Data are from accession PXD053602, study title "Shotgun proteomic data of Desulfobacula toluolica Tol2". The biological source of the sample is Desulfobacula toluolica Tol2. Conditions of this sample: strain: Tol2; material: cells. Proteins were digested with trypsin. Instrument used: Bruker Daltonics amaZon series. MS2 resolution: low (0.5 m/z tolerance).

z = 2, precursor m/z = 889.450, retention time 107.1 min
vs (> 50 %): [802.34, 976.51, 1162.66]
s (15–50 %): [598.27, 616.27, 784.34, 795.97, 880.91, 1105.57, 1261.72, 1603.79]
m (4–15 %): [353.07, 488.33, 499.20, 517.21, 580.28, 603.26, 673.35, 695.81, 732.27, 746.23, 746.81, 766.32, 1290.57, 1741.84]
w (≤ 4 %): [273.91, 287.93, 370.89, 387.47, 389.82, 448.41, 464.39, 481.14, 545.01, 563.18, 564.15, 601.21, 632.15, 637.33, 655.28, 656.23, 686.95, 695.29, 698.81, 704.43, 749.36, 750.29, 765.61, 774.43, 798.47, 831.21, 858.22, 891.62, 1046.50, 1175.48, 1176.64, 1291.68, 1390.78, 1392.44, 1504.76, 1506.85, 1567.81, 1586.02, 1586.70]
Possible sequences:
#1 SVTTQVGEPFEDTLVR (99%)
Elemental formula: C77H124N20O28
Calculated mass: 1776.8894 Da
Explained intensity: 75%
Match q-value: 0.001
Protein: Pal: predicted phenylalanine ammonia-lyase (pal, K0N7R8)
Organism: Desulfobacula toluolica
Measured neutral mass: 1776.885 Da
Labelled peaks: y4+ 488.33, b5-H2O+ 499.20, b5+ 517.21, b6-H2O+ 598.27, y5+ 603.26, b6+ 616.27, b7-H2O+ 655.28, b7-NH3+ 656.23, b7+ 673.35, y12++ 695.81, y6+ 732.27, y13++ 746.23, b8-H2O+ 784.34, b8+ 802.34, y8+ 976.51, y9+ 1105.57, y10+ 1162.66, b11+ 1175.48, y11+ 1261.72, b12+ 1290.57, b12+ M+1 1291.68, b14+ 1504.76, b15+ 1603.79